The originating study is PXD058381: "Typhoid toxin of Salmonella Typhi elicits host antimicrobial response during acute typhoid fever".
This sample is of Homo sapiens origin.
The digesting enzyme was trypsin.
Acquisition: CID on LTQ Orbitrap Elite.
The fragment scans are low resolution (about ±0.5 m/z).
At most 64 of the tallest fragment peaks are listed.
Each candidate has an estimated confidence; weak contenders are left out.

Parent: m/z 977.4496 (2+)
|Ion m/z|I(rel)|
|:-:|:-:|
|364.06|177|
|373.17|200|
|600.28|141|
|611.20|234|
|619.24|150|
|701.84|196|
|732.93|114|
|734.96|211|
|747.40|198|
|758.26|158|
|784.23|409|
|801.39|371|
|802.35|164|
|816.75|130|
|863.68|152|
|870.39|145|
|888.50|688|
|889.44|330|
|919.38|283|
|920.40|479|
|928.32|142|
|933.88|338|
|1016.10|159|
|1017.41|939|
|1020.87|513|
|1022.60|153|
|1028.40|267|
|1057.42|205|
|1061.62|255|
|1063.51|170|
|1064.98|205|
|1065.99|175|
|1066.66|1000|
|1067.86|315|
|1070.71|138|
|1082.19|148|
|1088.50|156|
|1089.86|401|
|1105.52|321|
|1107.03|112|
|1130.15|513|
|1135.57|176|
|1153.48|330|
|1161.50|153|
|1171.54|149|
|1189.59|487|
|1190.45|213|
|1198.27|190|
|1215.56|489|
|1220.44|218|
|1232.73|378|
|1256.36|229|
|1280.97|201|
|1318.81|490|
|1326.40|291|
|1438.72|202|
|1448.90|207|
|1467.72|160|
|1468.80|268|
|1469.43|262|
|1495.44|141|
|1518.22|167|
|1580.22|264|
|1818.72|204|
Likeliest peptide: C[+39.9949]LLFTFTAESPSEDPTR (very low)
Measured neutral mass: 1952.885 Da
Fragment matches: b9 (1066.66), y9 (1017.41), y8 (888.50), y11 (1189.59), b11-H2O (1232.73), y7 (801.39), b10 (1153.48), y8 M+1 (889.44), b9 M+1 (1067.86), b8-H2O (919.38), y11 M+1 (1190.45), a13 (1438.72), y3 (373.17), b6-H2O (747.40), b10-H2O (1135.57), y7 M+1 (802.35), y10 (1088.50), y11-H2O (1171.54), y8-H2O (870.39), b5-H2O or y5-NH3 (600.28)